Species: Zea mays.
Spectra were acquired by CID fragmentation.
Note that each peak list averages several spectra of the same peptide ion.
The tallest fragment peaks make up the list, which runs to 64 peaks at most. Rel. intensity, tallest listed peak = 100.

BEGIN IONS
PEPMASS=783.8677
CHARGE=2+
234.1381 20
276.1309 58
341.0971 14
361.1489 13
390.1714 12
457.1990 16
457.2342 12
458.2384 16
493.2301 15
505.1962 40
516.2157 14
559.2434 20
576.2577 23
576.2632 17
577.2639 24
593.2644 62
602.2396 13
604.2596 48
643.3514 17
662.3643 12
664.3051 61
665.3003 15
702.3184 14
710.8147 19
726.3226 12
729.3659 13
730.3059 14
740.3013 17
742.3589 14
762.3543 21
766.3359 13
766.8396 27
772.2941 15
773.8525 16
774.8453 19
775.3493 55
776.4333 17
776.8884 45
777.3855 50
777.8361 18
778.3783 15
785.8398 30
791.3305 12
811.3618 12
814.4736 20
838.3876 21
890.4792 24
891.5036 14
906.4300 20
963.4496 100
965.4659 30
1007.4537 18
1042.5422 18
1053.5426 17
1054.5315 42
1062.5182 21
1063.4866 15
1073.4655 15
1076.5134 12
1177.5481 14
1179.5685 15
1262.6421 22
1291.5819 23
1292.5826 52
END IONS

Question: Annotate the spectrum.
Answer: 234.1381 = y2 +SK, 593.2644 = y5 +TEE, 664.3051 = y6 +A, 777.3855 = y7 +L, 906.4300 = y8 +E, 963.4496 = y9 +G, 1062.5182 = y10 +V, 1177.5481 = y11 +D, 1291.5819 = y12 +N, 276.1309 = b2 +FQ, 390.1714 = b3 +N, 505.1962 = b4 +D, 604.2596 = b5 +V, 576.2632 = a5, 774.8453 = prec-H2O++, 775.3493 = prec-NH3++, 457.1990 = int QNDV, 665.3003 = y6 M+1, 778.3783 = y7 M+1

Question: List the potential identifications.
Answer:
  FQNDVGELATEESK	confident

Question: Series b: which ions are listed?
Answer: b2, b3, b4 and b5.

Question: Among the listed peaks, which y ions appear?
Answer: y2, y5, y6, y7, y8, y9, y10, y11 and y12.

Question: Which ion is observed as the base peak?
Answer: Ion: y9. m/z: 963.4496. Corresponds to the last 9 residues (GELATEESK), charge 1+.

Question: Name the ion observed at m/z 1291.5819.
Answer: The m/z 1291.5819 peak is y12, meaning the last 12 residues (NDVGELATEESK), charge 1+.